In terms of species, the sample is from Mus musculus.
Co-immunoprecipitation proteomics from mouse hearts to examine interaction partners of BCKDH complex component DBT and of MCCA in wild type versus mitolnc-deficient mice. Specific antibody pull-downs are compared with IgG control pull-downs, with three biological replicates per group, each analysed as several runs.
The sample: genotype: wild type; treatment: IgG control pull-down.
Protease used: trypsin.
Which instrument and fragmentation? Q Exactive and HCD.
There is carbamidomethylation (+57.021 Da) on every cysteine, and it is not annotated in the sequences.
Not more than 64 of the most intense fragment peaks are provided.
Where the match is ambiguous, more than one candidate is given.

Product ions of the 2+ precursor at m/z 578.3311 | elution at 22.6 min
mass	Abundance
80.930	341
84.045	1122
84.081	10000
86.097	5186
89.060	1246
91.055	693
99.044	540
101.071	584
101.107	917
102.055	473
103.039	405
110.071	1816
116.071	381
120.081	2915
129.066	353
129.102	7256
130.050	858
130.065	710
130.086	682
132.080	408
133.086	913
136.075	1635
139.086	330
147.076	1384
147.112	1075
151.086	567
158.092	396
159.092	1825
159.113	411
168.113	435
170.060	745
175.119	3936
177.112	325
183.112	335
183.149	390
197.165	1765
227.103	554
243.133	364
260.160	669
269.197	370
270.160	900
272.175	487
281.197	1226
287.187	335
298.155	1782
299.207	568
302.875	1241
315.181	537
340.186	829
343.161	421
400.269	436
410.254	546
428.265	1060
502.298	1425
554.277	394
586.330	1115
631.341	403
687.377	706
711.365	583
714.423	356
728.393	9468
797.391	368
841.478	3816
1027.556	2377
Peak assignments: 84.05 imm E-H2O, 84.08 imm K-NH3, 86.10 imm L/I, 101.11 a(1), 102.06 imm E, 158.09 y(1)-NH3, 159.09 imm W, 175.12 y(1), 227.10 internal-PE, 243.13 internal-EL, 287.19 a(2), 298.16 b(2)-NH3, 315.18 b(2), 340.19 internal-LPE, 400.27 a(3), 410.25 b(3)-H2O, 428.27 b(3), 502.30 y(4), 554.28 internal-PELVD, 631.34 y(5), 711.37 y(6)-NH3, 728.39 y(6), 841.48 y(7), 1027.56 y(8)
Ranking: {"KWLPELVDR": "high"}
Modified residues: none; Formula: C54H86N14O14; Monoisotopic mass: 1154.6448 Da; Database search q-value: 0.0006; Source protein: Methylmalonate-semialdehyde/malonate-semialdehyde dehydrogenase [acylating], mitochondrial (Aldh6a1, Q9EQ20); Location: 331-339; Organism: Mus musculus; Neutral mass: 1154.648 Da